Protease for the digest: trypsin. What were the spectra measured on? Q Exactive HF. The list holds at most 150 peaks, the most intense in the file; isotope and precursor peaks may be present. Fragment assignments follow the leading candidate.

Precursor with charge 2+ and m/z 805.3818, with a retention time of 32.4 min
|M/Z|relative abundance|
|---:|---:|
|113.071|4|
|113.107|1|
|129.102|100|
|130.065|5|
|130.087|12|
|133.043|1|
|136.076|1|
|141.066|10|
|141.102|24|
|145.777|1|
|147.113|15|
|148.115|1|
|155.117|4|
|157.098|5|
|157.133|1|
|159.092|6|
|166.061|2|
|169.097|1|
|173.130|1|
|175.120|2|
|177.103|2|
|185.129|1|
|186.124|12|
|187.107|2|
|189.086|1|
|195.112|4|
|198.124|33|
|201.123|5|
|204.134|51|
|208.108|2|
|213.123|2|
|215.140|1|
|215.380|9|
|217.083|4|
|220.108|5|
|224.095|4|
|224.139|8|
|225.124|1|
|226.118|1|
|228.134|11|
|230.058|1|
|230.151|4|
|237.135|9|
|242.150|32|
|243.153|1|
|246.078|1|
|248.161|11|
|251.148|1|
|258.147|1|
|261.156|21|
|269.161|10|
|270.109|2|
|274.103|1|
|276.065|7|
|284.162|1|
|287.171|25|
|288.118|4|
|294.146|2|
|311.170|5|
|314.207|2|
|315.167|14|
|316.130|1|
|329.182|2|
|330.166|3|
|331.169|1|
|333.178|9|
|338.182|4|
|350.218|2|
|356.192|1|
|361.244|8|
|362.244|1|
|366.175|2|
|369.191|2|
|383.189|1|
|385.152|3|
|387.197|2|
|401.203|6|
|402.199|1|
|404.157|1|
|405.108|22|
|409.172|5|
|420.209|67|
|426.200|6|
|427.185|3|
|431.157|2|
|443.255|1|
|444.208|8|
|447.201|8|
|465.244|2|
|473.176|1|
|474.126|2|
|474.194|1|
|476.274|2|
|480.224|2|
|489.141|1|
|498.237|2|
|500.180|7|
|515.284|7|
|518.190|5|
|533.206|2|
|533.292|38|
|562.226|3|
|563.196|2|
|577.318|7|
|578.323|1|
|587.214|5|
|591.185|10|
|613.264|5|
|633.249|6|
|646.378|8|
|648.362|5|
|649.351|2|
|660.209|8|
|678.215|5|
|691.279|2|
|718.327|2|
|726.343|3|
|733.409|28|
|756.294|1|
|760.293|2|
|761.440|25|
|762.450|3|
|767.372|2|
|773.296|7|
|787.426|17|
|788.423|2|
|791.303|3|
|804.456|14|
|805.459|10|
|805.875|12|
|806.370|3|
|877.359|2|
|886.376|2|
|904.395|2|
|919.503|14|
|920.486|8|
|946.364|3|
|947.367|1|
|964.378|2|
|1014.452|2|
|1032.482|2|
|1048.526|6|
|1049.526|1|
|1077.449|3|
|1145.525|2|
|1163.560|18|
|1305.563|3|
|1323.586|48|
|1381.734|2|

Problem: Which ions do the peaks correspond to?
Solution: 147.113 y1 +K, 204.134 y2 +G, 333.178 y3 +E, 420.209 y4 +S, 533.292 y5 +I, 646.378 y6 +I, 733.409 y7 +S, 1048.526 y9 +EW, 1163.560 y10 +D, 1323.586 y11 +C[+57.0215], 726.343 y12 2+ +K, 287.171 b2 +[+57.0215]-TK, 447.201 b3 +C[+57.0215], 562.226 b4 +D, 691.279 b5 +E, 877.359 b6 +W, 964.378 b7 +S, 1077.449 b8 +I, 129.102 y1-H2O, 130.087 y1-NH3, 186.124 y2-H2O, 187.107 y2-NH3, 315.167 y3-H2O, 402.199 y4-H2O, 515.284 y5-H2O, 1305.563 y11-H2O, 269.161 b2-H2O, 946.364 b7-H2O, 173.130 int. SI-CO, 189.086 int. SE-CO, 201.123 int. SI, 217.083 int. SE, 274.103 int. SEG, 276.065 int. C[+57.0215]D, 314.207 int. SII, 316.130 int. EW, 330.166 int. ISE, 404.157 int. KC[+57.0215]D, 405.108 int. C[+57.0215]DE, 431.157 int. DEW, 518.190 int. DEWS, 533.206 int. KC[+57.0215]DE, 591.185 int. C[+57.0215]DEW, 133.043 Imm-C(cam), 159.092 Imm-W, 148.115 y1 isotope, 331.169 int. ISE isotope, 947.367 b7-H2O isotope, 1049.526 y9 isotope

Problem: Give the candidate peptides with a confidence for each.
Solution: [+57.0215]-TKC[+57.0215]DEWSIISEGK
Certainty: strong